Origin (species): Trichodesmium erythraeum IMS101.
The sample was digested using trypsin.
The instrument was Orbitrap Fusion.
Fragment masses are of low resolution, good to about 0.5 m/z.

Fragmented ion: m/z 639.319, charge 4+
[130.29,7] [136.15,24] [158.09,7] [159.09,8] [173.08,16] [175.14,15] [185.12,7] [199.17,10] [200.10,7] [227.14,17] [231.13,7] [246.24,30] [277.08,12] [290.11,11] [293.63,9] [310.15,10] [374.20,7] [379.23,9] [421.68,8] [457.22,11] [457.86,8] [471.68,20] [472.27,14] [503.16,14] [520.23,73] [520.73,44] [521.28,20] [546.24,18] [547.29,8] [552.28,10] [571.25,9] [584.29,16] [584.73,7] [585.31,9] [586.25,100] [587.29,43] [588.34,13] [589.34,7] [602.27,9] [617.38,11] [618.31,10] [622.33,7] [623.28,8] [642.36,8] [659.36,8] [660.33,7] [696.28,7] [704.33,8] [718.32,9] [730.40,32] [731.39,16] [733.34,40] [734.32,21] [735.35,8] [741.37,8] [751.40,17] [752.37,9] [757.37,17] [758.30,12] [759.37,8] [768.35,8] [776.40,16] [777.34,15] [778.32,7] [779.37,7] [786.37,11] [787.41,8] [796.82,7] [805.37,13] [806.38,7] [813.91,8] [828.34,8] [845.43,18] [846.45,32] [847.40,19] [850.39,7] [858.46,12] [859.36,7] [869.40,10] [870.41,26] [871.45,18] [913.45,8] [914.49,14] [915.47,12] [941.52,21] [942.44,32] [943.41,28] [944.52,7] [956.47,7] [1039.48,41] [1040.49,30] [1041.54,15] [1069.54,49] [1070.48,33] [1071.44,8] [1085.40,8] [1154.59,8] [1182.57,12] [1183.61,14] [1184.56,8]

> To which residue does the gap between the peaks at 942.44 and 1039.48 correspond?
Between the peaks lies a gap of 97.04, matching proline (P), for which the residue mass is 97.05.

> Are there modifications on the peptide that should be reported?
Negative.

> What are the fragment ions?
175.14,y1 +R
546.24,y4 +SHF
659.36,y5 +L
730.40,y6 +A
845.43,y7 +D
942.44,y8 +P
471.68,y8²⁺
1039.48,y9 +P
520.23,y9²⁺
379.23,b3 +KHL
622.33,b5 +GW
751.40,b6 +E
914.49,b7 +Y
457.86,b7²⁺
158.09,y1-NH3
828.34,y7-NH3
733.34,b6-H2O
846.45,b14-H2O²⁺
136.15,Imm-Y
159.09,Imm-W
547.29,y4 13C
731.39,y6 13C
752.37,b6 13C
1040.49,y9 13C

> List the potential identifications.
KHLGWEYPEFEVPPDALSHFR - secure, 99%

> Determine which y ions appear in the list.
y1, y4, y5, y6, y7, y8 and y9.

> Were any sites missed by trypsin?
1; cleavage was missed after K1.